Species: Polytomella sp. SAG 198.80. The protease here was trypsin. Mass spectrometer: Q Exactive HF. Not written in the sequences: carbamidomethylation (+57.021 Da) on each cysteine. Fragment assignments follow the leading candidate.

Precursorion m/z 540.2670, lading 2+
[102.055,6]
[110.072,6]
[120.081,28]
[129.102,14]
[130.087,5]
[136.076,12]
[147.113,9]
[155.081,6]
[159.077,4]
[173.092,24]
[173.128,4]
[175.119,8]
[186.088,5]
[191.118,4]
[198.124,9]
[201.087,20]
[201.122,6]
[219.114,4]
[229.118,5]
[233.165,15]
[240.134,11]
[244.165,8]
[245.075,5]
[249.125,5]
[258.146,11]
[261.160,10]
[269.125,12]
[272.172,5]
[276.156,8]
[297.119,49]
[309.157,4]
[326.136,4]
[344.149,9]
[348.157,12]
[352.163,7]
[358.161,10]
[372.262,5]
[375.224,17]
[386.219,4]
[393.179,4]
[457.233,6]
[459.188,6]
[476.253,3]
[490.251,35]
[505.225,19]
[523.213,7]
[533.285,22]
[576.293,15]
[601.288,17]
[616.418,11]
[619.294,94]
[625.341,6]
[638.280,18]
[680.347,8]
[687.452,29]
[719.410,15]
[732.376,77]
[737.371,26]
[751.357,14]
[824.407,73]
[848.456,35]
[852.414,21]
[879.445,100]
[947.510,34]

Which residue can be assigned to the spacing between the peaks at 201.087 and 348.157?
Gap of 147.070 observed, consistent with residue mass 147.068 for phenylalanine (F).

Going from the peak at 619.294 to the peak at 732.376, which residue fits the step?
Gap 113.082: leucine or isoleucine (L/I), residue mass 113.084.

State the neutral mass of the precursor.
1078.519 Da, from (m/z − 1.00728) × 2.

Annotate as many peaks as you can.
| m/z | ion |
|---|---|
| 147.113 | y1 +K |
| 276.156 | y2 +E |
| 375.224 | y3 +V |
| 490.251 | y4 +D |
| 619.294 | y5 +E |
| 732.376 | y6 +I |
| 879.445 | y7 +F |
| 201.087 | b2 +AE |
| 348.157 | b3 +F |
| 129.102 | y1-H2O |
| 130.087 | y1-NH3 |
| 258.146 | y2-H2O |
| 601.288 | y5-H2O |
| 173.092 | a2 |
| 201.122 | VE-CO internal |
| 229.118 | VE internal |
| 233.165 | FI-CO internal |
| 245.075 | ED internal |
| 261.160 | FI internal |
| 358.161 | IED internal |
| 457.233 | IEDV internal |
| 102.055 | immonium E |
| 120.081 | immonium F |

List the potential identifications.
AEFIEDVEK
Chance of being right: 99%
Runners-up: none
Likely also present: AGESGFFNPR/2 at m/z 541.26, with y1 175.119, y2 272.172, y4 533.285, y5 680.347, y6 737.371, y7 824.407